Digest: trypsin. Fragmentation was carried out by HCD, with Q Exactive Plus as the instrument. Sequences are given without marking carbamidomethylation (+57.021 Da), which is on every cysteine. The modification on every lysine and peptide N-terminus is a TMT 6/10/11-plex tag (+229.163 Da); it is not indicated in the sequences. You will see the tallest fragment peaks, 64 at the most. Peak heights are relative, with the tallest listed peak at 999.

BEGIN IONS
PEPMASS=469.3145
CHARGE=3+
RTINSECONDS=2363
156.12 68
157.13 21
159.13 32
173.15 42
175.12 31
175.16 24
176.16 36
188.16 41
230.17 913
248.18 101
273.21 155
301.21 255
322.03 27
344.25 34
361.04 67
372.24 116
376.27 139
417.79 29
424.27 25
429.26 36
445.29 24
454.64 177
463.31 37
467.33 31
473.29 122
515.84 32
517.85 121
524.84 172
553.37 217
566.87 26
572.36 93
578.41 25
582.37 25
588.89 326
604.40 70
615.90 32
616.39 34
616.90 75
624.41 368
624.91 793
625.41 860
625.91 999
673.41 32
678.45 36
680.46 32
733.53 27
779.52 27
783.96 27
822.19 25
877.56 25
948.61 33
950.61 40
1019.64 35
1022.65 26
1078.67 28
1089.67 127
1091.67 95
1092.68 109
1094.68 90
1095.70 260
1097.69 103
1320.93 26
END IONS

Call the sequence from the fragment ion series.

In neutral form, the 3+ precursor at m/z 469.3145 has a mass of 1404.922 Da.

Beginning at a proton (1.007), read the b ions from the N-terminus:
b1 301.21: +300.20 = A with the terminal +229.16
b2 372.24: +71.03 = A
b3 473.29: +101.05 = T
b4 572.36: +99.07 = V
b5 673.41: +101.05 = T
Between the last b ion and the whole peptide (MH+ - H2O): 714.51 = possibly K(+229.16) + K(+229.16)

Combined: AATVT{714.51}. These steps give only the mass of each gap.

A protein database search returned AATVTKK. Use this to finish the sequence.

K(tmt)K(tmt) weighs 714.516, for the gap of 714.51.
Whole peptide: calculated 1404.927 Da, measured 1404.922.

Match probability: 0.99
Matched peaks: 230.17 tag ion, 273.21 a1, 301.21 b1, 344.25 a2, 372.24 b2, 376.27 y1, 417.79 y3 2+, 445.29 a3, 463.31 precursor-H2O 3+, 467.33 y4 2+, 473.29 b3, 515.84 b6 2+, 517.85 y5 2+, 553.37 y6 2+, 572.36 b4, 673.41 b5, 733.53 y2